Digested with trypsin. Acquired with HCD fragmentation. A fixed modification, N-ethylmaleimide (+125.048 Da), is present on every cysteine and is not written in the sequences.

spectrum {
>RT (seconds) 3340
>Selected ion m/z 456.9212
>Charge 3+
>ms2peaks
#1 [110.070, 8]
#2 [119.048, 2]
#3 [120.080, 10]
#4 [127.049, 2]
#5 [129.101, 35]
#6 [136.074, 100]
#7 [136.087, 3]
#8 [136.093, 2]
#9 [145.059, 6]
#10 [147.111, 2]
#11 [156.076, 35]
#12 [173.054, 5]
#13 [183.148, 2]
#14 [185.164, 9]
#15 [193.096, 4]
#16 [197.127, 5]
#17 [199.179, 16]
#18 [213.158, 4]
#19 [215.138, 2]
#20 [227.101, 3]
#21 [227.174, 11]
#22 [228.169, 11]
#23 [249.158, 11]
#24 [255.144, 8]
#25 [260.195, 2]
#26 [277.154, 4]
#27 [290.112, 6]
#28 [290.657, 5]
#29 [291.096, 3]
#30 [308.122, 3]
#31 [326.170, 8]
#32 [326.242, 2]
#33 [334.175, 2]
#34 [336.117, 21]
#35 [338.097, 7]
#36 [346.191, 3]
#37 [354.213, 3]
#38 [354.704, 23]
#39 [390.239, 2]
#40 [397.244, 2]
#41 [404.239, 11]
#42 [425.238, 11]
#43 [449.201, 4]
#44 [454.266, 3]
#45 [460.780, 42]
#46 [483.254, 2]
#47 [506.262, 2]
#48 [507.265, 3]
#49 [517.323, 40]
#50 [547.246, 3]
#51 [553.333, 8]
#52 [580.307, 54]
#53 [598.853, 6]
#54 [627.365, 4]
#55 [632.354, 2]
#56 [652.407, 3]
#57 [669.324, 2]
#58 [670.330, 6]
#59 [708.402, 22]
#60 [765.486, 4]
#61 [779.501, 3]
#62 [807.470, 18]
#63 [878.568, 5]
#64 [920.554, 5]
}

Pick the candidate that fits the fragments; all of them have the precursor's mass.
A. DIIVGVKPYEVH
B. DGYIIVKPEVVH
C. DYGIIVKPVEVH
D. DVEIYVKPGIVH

B, peptide DGYIIVKPEVVH.

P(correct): 99%
Annotation:
m/z 110.070: imm. H
m/z 136.074: imm. Y
m/z 145.059: a2
m/z 156.076: y1
m/z 173.054: b2
m/z 185.164: IV-28 internal
m/z 199.179: II-28 internal
m/z 213.158: IV internal
m/z 227.101: PE internal
m/z 227.174: II internal
m/z 228.169: VK internal
m/z 249.158: YI-28 internal
m/z 255.144: y2
m/z 277.154: YI internal
m/z 290.657: y5^2+
m/z 308.122: a3
m/z 326.170: PEV internal
m/z 326.242: IIV internal
m/z 334.175: GYI internal
m/z 336.117: b3
m/z 346.191: y6-17^2+
m/z 354.213: y3
m/z 354.704: y6^2+
m/z 390.239: YII internal
m/z 404.239: y7^2+
m/z 425.238: PEVV internal
m/z 449.201: b4
m/z 454.266: VKPE internal
m/z 460.780: y8^2+
m/z 483.254: y4
m/z 517.323: y9^2+
m/z 580.307: y5
m/z 598.853: y10^2+
m/z 627.365: y11^2+
m/z 708.402: y6
m/z 807.470: y7
m/z 920.554: y8